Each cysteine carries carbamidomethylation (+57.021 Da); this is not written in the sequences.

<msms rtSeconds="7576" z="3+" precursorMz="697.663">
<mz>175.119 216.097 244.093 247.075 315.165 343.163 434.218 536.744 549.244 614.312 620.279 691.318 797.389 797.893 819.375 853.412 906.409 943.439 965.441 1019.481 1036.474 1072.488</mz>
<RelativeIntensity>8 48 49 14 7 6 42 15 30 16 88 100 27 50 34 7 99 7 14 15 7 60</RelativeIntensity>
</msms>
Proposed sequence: VNGETISQNELSQAADMQR - 0.99
Calculated monoisotopic mass: 2089.9698 Da | Cleavages seen: 10 of 18 | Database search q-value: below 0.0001 | Taxon: Pseudomonas putida
Peak labels: y1 = 175.119 | SQ internal = 216.097 | NE internal = 244.093 | DM internal = 247.075 | y3 = 434.218 | y4 = 549.244 | b6 = 614.312 | y5 = 620.279 | y6 = 691.318 | y7 = 819.375 | y8 = 906.409 | b9 = 943.439 | y9 = 1019.481 | b10 = 1072.488

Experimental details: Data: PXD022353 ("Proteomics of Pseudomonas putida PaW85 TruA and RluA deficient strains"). In terms of species, the sample is from Pseudomonas putida KT2440. enzyme=trypsin. The data come from LTQ Orbitrap XL.